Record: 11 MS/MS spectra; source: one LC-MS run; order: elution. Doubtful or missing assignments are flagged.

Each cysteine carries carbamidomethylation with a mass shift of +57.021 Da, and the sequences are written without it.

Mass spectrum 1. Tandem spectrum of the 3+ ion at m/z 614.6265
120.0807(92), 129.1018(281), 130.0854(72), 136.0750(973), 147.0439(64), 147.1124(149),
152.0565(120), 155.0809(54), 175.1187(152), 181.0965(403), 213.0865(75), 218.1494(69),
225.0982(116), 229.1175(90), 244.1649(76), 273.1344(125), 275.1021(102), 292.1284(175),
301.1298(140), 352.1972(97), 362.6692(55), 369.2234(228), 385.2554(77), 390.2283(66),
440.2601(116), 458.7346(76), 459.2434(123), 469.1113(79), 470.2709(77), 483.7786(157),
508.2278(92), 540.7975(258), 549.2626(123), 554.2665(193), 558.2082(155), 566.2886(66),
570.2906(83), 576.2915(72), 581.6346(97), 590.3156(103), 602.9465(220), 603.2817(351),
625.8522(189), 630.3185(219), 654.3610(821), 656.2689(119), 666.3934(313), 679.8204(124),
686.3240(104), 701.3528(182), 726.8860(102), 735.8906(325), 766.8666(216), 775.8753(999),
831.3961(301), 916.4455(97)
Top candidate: YQY[+79.9663]GGLNSGRPVTPPR
Reliability: 99%
Lower-ranked matches: none
Mods: phosphorylation on Y3 | Bond coverage: 10 of 15 | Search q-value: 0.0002 | Neutral mass: 1840.858 Da | Stretches of unproven order: Y1-Q2, G5-L6, G9-R10, P11-V12
Marked peaks: 136.08: Imm-Y, 175.12: y1, 275.10: b2-17, 292.13: b2, 352.20: y3-17, 369.22: y3, 440.26: y8^2+, 470.27: y4, 483.78: y9^2+, 540.80: y10^2+, 625.85: y12^2+, 654.36: y13^2+, 666.39: y6, 766.87: y14-18^2+, 775.88: y14^2+, 831.40: y15-17^2+

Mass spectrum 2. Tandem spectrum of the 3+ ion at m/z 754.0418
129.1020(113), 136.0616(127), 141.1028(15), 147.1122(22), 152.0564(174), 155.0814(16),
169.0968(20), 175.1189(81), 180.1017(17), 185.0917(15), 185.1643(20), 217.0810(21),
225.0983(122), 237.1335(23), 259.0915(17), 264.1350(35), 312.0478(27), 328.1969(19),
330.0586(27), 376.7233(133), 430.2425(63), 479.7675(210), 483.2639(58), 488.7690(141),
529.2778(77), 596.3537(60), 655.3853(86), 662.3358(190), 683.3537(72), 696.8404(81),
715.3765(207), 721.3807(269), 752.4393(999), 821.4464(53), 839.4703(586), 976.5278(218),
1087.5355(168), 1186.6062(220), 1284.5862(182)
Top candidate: LSRGS[+79.9663]ISSTSEVHSPPNVGLR
Reliability: 45%
Lower-ranked matches: LS[+79.9663]RGSISSTSEVHSPPNVGLR (prob. 30%)
Neutral mass: 2259.104 Da
Marked peaks (top candidate): 175.12: y1, 185.09: internal SP, 217.08: internal SE, 225.10: internal HS, 237.13: internal VH, 328.20: y6^2+, 376.72: y7^2+, 479.77: y9-18^2+, 483.26: b5-98, 488.77: y9^2+, 596.35: b6-98, 655.39: y6, 662.34: b13-98^2+, 721.38: parent-98^3+, 752.44: y7, 839.47: y8, 976.53: y9, 1087.54: b11-98, 1186.61: b12-98, 1284.59: b12

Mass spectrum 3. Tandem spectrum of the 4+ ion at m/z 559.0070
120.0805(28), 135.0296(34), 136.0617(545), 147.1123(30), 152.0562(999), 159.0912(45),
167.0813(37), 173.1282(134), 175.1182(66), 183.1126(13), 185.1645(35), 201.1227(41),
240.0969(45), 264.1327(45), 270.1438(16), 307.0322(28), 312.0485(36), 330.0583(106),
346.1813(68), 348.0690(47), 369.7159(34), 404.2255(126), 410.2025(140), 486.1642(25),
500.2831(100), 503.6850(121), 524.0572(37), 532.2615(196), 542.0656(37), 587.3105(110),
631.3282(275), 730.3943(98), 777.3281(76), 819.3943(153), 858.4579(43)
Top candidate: HKS[+79.9663]DNETNLQQQVVWGNR
Reliability: 60%
Lower-ranked matches: HKSDNET[+79.9663]NLQQQVVWGNR (prob. 30%)
Neutral mass: 2231.999 Da
Marked peaks (top candidate): 159.09: Imm-W, 175.12: y1, 346.18: y3, 503.69: b8^2+, 532.26: y4, 631.33: y5, 730.39: y6, 858.46: y7

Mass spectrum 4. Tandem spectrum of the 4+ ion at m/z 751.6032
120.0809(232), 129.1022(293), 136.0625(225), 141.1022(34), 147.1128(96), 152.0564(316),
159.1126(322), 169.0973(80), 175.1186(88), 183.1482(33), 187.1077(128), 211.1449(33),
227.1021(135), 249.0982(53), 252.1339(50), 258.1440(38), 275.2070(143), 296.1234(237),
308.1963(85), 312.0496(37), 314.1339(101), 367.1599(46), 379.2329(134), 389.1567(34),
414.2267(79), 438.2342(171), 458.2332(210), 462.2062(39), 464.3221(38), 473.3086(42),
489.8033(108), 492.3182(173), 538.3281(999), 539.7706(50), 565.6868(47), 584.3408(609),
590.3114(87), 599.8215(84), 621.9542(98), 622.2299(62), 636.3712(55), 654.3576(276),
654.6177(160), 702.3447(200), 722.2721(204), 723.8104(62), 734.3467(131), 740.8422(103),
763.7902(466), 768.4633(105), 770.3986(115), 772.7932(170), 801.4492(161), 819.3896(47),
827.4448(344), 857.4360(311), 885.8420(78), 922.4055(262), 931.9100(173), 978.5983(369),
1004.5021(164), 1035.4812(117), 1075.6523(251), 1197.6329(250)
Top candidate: [-17.0265]-QHS[+79.9663]ACASTSHIAETPESAPPIALPPDKK
Reliability: 30%
Lower-ranked matches: [-17.0265]-QHSACAS[+79.9663]TSHIAETPESAPPIALPPDKK (prob. 25%); [-17.0265]-QHSACASTS[+79.9663]HIAETPESAPPIALPPDKK (prob. 25%); [-17.0265]-QHSACAST[+79.9663]SHIAETPESAPPIALPPDKK (prob. 10%)
Neutral mass: 3002.384 Da
Marked peaks (top candidate): 129.10: y1-18, 147.11: y1, 187.11: y3-17^2+, 249.10: b2, 275.21: y2, 296.12: internal PES-18, 308.20: internal PPI, 314.13: internal PES, 379.23: internal APPI, 389.16: b4-98, 438.23: internal PPDK, 489.80: y9^2+, 492.32: internal PPIAL, 538.33: y10^2+, 565.69: b10^2+, 584.34: y5, 622.23: b11^2+, 722.27: b13^2+, 723.81: b14-98^2+, 763.79: b14-18^2+, 768.46: y7, 772.79: b14^2+, 885.84: b16^2+, 978.60: y9, 1075.65: y10

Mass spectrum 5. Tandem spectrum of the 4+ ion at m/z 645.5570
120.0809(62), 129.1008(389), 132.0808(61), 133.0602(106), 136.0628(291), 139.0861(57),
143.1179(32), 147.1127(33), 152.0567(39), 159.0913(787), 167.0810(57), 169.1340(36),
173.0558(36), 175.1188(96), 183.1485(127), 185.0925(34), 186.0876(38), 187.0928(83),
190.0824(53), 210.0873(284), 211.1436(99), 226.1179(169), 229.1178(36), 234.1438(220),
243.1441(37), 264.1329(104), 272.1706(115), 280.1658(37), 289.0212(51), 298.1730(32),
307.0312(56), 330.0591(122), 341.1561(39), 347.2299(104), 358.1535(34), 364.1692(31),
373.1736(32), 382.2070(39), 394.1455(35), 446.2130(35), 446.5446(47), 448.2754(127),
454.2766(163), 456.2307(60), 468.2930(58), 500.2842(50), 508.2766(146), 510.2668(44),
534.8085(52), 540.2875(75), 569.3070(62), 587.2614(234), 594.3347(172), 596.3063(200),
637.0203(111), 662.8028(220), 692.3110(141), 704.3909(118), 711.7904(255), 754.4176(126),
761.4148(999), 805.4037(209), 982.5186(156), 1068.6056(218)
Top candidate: GAWGNNMNSGLNKS[+79.9663]PPLGGAQTISK
Reliability: 80%
Lower-ranked matches: GAWGNNMNS[+79.9663]GLNKSPPLGGAQTISK (prob. 10%)
Neutral mass: 2578.199 Da
Marked peaks (top candidate): 129.10: y1-18, 147.11: y1, 159.09: Imm-W, 186.09: internal GGA, 234.14: y2, 347.23: y3, 358.15: internal WGN, 448.28: y4, 534.81: y11^2+, 569.31: y12-98^2+, 704.39: y7, 761.41: y8, 1068.61: y11

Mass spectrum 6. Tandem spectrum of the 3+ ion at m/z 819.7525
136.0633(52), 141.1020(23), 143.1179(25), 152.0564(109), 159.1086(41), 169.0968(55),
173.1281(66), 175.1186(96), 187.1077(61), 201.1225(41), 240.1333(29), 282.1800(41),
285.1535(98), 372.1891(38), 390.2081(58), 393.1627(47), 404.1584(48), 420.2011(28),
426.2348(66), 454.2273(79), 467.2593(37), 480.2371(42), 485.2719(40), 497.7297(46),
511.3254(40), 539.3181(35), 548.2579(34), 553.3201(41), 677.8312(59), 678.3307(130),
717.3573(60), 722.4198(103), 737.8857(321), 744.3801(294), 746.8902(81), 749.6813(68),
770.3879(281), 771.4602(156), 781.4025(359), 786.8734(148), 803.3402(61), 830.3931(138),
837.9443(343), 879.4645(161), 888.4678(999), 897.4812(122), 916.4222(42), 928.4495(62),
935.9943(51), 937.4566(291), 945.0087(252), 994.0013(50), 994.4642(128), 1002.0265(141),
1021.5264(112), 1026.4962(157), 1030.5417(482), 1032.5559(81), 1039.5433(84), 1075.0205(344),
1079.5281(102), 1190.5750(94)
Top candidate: VSIGNITLSPAISRHS[+79.9663]PVQMNR
Reliability: 90%
Lower-ranked matches: VSIGNITLSPAIS[+79.9663]RHSPVQMNR (prob. 10%)
Mods: phosphorylation on S16 | Bond coverage: 10 of 21 | Neutral mass: 2456.236 Da | Stretches of unproven order: V1-S2, G4-N5, T7-L8, P10-S16, P17-V18, M20-N21
Marked peaks (top candidate): 169.10: b2-18, 173.13: internal SI-28, 175.12: y1, 187.11: b2, 201.12: internal SI, 282.18: b3-18, 285.15: internal IGN, 372.19: internal SIGN, 420.20: y3, 454.23: b5-17, 548.26: y4, 737.89: y13-98^2+, 744.38: y6, 781.40: y14-98^2+, 786.87: y13^2+, 830.39: y14^2+, 837.94: y15-98^2+, 888.47: y16-98^2+, 928.45: y16-18^2+, 937.46: y16^2+, 945.01: y17-98^2+, 994.00: y17^2+, 1002.03: y18-98^2+, 1030.54: y19-98^2+, 1079.53: y19^2+

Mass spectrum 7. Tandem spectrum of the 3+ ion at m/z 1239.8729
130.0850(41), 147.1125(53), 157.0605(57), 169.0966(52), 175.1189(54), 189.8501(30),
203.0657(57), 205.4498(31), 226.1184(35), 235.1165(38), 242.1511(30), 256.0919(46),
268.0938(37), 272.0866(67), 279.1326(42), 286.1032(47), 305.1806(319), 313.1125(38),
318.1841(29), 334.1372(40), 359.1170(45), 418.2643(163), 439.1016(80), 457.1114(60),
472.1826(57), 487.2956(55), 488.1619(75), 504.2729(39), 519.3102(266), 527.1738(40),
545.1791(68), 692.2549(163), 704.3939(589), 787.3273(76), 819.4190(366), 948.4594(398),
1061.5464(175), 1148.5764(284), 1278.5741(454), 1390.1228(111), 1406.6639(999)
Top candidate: SDSSEGFLQLPHQDS[+79.9663]QDSSSVGSNSLEDGQTLGTK
Reliability: 25%
Lower-ranked matches: SDSSEGFLQLPHQDSQDS[+79.9663]SSVGSNSLEDGQTLGTK (prob. 20%); SDSSEGFLQLPHQDSQDSS[+79.9663]SVGSNSLEDGQTLGTK (prob. 20%); SDSSEGFLQLPHQDSQDSSS[+79.9663]VGSNSLEDGQTLGTK (prob. 10%)
Neutral mass: 3716.597 Da
Marked peaks (top candidate): 130.09: y1-17, 147.11: y1, 203.07: b2, 235.12: internal PH, 242.15: internal LQ, 272.09: b3-18, 305.18: y3, 334.14: internal EGF, 359.12: b4-18, 418.26: y4, 488.16: b5-18, 519.31: y5, 545.18: b6-18, 692.25: b7-18, 704.39: y7, 819.42: y8, 948.46: y9, 1061.55: y10, 1148.58: y11, 1278.57: y25-98^2+, 1406.66: y14

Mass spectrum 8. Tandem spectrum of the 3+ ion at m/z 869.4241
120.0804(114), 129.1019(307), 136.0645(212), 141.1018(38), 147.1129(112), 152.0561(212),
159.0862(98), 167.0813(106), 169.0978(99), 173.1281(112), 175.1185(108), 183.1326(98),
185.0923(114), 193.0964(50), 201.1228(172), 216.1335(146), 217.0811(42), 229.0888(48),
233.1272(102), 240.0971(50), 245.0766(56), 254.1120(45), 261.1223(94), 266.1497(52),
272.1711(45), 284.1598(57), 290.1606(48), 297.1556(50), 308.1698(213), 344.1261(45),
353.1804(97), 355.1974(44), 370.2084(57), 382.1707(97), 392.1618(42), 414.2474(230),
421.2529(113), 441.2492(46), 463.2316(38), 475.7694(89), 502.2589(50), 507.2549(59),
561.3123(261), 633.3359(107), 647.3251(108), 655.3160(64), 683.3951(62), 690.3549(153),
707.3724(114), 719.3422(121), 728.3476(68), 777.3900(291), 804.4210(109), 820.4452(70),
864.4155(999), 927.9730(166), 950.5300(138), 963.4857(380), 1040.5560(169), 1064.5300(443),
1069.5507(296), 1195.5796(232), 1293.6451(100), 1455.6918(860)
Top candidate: ISTS[+79.9663]PSVALSKPYMTVSSEFPAAR
Reliability: 80%
Lower-ranked matches: IST[+79.9663]SPSVALSKPYMTVSSEFPAAR (prob. 15%)
Neutral mass: 2605.250 Da
Marked peaks (top candidate): 120.08: Imm-F, 141.10: internal PA-28, 167.08: internal PS-18, 169.10: internal PA, 173.13: a2, 175.12: y1, 185.09: internal PS, 201.12: b2, 216.13: internal SK, 217.08: internal SE, 233.13: internal PY-28, 261.12: internal PY, 284.16: b3-18, 355.20: internal PSVA, 392.16: internal PYM, 414.25: y4, 561.31: y5, 690.35: y6, 719.34: y13-18^2+, 728.35: y13^2+, 777.39: y7, 864.42: y8, 927.97: y17^2+, 963.49: y9, 1064.53: y10, 1069.55: y20^2+, 1195.58: y11, 1455.69: y13

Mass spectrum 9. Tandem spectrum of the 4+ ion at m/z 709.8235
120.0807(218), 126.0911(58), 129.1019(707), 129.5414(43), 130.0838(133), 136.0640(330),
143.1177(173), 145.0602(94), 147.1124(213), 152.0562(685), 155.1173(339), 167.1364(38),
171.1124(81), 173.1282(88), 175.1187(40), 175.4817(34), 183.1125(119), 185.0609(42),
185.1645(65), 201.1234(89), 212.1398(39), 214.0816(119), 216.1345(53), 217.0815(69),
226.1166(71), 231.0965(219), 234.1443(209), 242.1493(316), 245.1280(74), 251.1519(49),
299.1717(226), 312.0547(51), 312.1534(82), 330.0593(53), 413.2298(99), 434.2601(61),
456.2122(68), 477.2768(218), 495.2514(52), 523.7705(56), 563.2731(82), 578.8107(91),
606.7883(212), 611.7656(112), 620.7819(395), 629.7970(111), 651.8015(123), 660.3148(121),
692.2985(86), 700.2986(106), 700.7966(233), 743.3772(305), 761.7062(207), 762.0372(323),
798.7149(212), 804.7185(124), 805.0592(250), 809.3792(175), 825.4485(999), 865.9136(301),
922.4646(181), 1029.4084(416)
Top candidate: SGS[+79.9663]LESQSHLLSEMDSDKPFFSLSK
Reliability: 75%
Lower-ranked matches: S[+79.9663]GSLESQSHLLSEMDSDKPFFSLSK (prob. 10%); SGSLES[+79.9663]QSHLLSEMDSDKPFFSLSK (prob. 5%)
Neutral mass: 2835.265 Da
Marked peaks (top candidate): 120.08: Imm-F, 129.10: y1-18, 130.08: y1-17, 145.06: b2, 147.11: y1, 214.08: b3-98, 216.13: y2-18, 234.14: y2, 312.05: b3, 413.23: y7^2+, 434.26: y4, 456.21: b5-98, 477.28: y8^2+, 761.71: y20^3+, 762.04: y20^3+ iso1, 804.72: y21^3+, 805.06: y21^3+ iso1, 809.38: y14^2+, 825.45: y7, 865.91: y15^2+, 922.46: y16^2+

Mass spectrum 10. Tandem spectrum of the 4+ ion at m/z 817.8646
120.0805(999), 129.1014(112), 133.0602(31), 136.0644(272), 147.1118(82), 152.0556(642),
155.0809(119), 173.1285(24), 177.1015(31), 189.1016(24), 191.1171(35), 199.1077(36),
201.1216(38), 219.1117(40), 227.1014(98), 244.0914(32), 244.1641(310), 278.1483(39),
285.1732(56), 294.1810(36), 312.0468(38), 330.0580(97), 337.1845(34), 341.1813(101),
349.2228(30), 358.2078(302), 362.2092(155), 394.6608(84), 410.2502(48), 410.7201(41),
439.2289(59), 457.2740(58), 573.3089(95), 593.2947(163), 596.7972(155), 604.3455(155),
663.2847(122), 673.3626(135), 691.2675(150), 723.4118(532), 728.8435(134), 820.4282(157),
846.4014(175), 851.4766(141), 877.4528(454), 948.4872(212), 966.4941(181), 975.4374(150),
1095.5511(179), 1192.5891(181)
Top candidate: ARLS[+79.9663]YSDKNLIDSMDQSAFAGFS[+79.9663]FVNPK
Reliability: 90%
Lower-ranked matches: ARLSYS[+79.9663]DKNLIDSMDQSAFAGFS[+79.9663]FVNPK (prob. 5%)
Mods: phosphorylation on S4 and phosphorylation on S23 | Bond coverage: 7 of 27 | Neutral mass: 3267.429 Da | Stretches of unproven order: A1-D12, S13-A20, G21-S23
Marked peaks (top candidate): 120.08: Imm-F, 129.10: y1-18, 147.11: y1, 191.12: internal AF-28, 219.11: internal AF, 244.09: internal DQ, 244.16: y2, 337.18: y6-98^2+, 341.18: y3-17, 358.21: y3, 410.25: b4-98, 410.72: y7-98^2+, 439.23: y8-98^2+, 457.27: y4, 573.31: b5-98, 604.35: y5, 673.36: y6-98, 728.84: b12^2+, 820.43: y7-98, 846.40: b15-98^2+, 877.45: y8-98, 948.49: y9-98, 975.44: y8, 1095.55: y10-98

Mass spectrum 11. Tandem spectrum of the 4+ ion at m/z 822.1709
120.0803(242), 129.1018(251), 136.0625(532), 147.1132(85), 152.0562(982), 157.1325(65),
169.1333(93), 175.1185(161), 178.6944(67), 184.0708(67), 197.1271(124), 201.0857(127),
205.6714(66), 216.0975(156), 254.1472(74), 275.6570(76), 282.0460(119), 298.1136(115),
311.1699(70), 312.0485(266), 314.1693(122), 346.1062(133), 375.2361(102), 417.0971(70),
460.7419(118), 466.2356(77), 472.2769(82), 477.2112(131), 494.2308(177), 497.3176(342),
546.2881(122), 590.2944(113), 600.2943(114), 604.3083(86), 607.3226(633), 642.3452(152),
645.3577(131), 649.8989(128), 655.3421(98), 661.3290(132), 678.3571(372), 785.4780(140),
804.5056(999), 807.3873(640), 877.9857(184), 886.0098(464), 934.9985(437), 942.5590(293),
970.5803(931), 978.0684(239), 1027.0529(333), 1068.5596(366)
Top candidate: NS[+79.9663]NPVIAELSQAINSGTLLSKPS[+79.9663]PPLPPKR
Reliability: 99%
Lower-ranked matches: none
Mods: phosphorylation on S2 and phosphorylation on S23 | Bond coverage: 9 of 29 | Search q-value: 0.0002 | Neutral mass: 3284.654 Da | Stretches of unproven order: N1-S2, N3-Q11, A12-I13, S15-L19, S20-K21, P22-S23, P24-L26, P27-K29
Marked peaks: 169.13: internal PV-28, 175.12: y1, 184.07: b2-98, 197.13: internal PV, 201.09: internal AE, 216.10: internal SQ, 282.05: b2, 298.11: b3-98, 311.17: internal NPV, 314.17: internal IAE, 494.23: b5-98, 497.32: y4, 607.32: b6-98, 642.35: y11^2+, 649.90: y12-98^2+, 678.36: b7-98, 785.48: y15-98^2+, 804.51: y7, 877.99: y16^2+, 886.01: y17-98^2+, 935.00: y17^2+, 942.56: y18-98^2+, 970.58: y9-98, 978.07: y19-98^2+, 1027.05: y19^2+, 1068.56: y9

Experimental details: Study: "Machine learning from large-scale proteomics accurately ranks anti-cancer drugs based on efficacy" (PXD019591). In terms of species, the sample is from Homo sapiens. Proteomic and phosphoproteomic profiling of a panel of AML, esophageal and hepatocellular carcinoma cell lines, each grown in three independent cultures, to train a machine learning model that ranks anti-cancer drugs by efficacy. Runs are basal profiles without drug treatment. Sample conditions: material: cancer cell line. The protein sample was treated with trypsin for digestion. Mass spectrometer used: Q Exactive Plus.